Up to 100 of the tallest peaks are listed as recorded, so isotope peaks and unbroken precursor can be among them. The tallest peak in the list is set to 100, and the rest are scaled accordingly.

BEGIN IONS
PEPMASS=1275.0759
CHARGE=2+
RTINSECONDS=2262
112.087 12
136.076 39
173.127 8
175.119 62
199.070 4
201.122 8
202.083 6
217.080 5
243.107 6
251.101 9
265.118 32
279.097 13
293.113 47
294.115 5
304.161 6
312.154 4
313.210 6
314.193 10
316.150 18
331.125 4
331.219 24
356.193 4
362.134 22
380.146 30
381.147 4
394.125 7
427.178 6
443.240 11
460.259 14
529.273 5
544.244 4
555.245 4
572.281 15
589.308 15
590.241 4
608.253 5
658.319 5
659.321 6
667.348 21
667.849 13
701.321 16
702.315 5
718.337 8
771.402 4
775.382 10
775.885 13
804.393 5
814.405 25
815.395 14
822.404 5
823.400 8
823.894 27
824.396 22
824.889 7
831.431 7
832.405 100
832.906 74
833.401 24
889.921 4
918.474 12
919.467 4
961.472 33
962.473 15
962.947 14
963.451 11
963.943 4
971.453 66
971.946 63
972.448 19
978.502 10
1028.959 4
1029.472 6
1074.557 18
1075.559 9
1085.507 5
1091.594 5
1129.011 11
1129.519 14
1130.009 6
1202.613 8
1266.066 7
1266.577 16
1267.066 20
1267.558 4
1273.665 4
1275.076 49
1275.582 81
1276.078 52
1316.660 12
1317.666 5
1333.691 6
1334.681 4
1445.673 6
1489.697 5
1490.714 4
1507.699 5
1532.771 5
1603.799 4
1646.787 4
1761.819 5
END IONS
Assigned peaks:
175.119  y1
331.219  y2
460.259  y3
589.308  y4
718.337  y5
831.431  y6
978.502  y7
1091.594  y8
1333.691  y10
667.348  y10^2
775.382  y12^2
832.405  y13^2
889.921  y14^2
971.453  y15^2
1028.959  y16^2
1085.507  y17^2
1129.011  y18^2
293.113  b2
380.146  b3
608.253  b5
313.210  y2-H2O
314.193  y2-NH3
443.240  y3-NH3
572.281  y4-NH3
701.321  y5-NH3
814.405  y6-NH3
961.472  y7-NH3
1074.557  y8-NH3
1202.613  y9-NH3
1316.660  y10-NH3
1646.787  y13-NH3
823.400  y13-H2O^2
823.894  y13-NH3^2
1761.819  y14-NH3
962.947  y15-NH3^2
362.134  b3-H2O
590.241  b5-H2O
265.118  a2
1266.066  p-H2O^2
1266.577  p-NH3^2
1275.076  p^2
173.127  int(SL-CO)
201.122  int(SL)
202.083  int(NS)
243.107  int(NQ)
251.101  int(DY-CO)
279.097  int(DY)
316.150  int(SLD)
331.125  int(NSE)
356.193  int(NQL)
394.125  int(DYD)
112.087  R-NH3 immonium
136.076  Y immonium
294.115  b2 13C
381.147  b3 13C
667.849  y10^2 13C
775.885  y12^2 13C
824.396  y13-NH3^2 13C
832.906  y13^2 13C
833.401  y13^2 13C2
962.473  y7-NH3 13C
963.451  y15-NH3^2 13C
971.946  y15^2 13C
972.448  y15^2 13C2
1075.559  y8-NH3 13C
1129.519  y18^2 13C
1275.582  p^2 13C
1276.078  p^2 13C2
1317.666  y10-NH3 13C
Rank 1: YESLDYDNSENQLFLEEERR
Reliability: 0.99
Modifications: none | Chemical formula: C109H161N29O42 | Mass error: +0.7 ppm | Backbone bonds with an ion: 16 of 19 | Order not shown by the fragments: Y1-E2, S9-E10, N11-Q12

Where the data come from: Experimental condition: run type: standard. The fragmentation method was HCD. No biological sample was used; the peptides were synthesised.